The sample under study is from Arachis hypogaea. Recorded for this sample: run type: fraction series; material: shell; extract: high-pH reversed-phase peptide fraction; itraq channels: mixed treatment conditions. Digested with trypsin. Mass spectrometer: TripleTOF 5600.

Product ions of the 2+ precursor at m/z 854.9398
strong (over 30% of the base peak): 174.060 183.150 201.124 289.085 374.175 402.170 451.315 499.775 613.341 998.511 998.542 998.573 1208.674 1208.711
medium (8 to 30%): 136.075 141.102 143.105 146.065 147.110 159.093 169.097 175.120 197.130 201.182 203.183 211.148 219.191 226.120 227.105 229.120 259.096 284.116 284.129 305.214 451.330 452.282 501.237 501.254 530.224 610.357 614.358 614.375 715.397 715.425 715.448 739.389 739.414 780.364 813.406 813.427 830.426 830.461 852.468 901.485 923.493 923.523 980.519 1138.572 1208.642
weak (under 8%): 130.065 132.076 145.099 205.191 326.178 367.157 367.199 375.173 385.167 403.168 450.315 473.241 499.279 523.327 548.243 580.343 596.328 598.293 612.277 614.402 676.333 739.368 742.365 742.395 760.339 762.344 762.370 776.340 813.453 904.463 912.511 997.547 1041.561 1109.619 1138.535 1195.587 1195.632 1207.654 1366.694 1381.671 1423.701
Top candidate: [Acetyl]-MDIVPIPADTYK[iTRAQ8plex]
Confidence: firm, 99%
Alternatives: -
Mods: acetylation on the N-terminus and an iTRAQ 8-plex tag on K12 | Elemental formula: C71[13C]7H125N16[15N]O23S | Monoisotopic mass: 1707.9060 Da | Measured neutral mass: 1707.865 Da
Peak identities:
mz,ion
136.075,imm Y
141.102,int. PA-CO
146.065,a1
169.097,int. PA
174.060,b1
197.130,int. VP
201.124,int. DI-CO
229.120,int. DI
284.129,int. PAD
289.085,b2
305.214,intact tag
374.175,a3
375.173,a3 iso1
385.167,int. PADT
402.170,b3
403.168,b3 iso1
451.315,y1
473.241,a4
499.775,y6++
501.237,b4
596.328,y8-NH3++
598.293,b5
614.375,y2
715.425,y3
813.427,y4-NH3
830.461,y4
901.485,y5
980.519,y6-H2O
998.542,y6
1208.674,y8